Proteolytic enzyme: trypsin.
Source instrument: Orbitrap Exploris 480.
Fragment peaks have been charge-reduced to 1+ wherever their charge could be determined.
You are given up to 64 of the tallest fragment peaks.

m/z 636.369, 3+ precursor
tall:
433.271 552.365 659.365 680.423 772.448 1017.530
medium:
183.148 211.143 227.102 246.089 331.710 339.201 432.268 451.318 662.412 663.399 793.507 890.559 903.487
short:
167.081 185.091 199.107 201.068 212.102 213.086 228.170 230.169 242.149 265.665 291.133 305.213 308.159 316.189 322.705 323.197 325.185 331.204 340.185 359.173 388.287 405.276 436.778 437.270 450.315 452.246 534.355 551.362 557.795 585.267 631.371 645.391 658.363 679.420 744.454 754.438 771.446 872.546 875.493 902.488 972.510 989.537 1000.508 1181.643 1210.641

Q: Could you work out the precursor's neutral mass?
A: 1906.085 Da, found by subtracting 1.00728 from the m/z and multiplying the difference by 3.

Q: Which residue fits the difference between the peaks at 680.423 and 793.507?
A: The observed gap, 113.084, agrees with the residue mass of leucine or isoleucine (L/I), 113.084.

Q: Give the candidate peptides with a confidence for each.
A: [TMTpro]-QPELMNPLQTK[TMTpro] (0.99)

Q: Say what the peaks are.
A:
451.318	y1
552.365	y2
680.423	y3
793.507	y4
890.559	y5
433.271	b1
659.365	b3
772.448	b4
903.487	b5
1017.530	b6
534.355	y2-H2O
662.412	y3-H2O
663.399	y3-NH3
331.710	y3-H2O(2+)
872.546	y5-H2O
436.778	y5-H2O(2+)
437.270	y5-NH3(2+)
754.438	b4-H2O
1000.508	b6-NH3
1210.641	b8-NH3
405.276	a1
631.371	a3
744.454	a4
875.493	a5
989.537	a6
183.148	internal PL-CO
199.107	internal PE-CO
211.143	internal PL
212.102	internal NP
227.102	internal PE
242.149	internal LQ
246.089	internal MN
325.185	internal NPL
339.201	internal PLQ
340.185	internal PEL
359.173	internal LMN
585.267	internal PELMN
305.213	cleaved tag

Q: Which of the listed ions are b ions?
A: b1, b3, b4, b5 and b6.

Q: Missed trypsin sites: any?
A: None.

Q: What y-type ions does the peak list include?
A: y1, y2, y3, y4 and y5.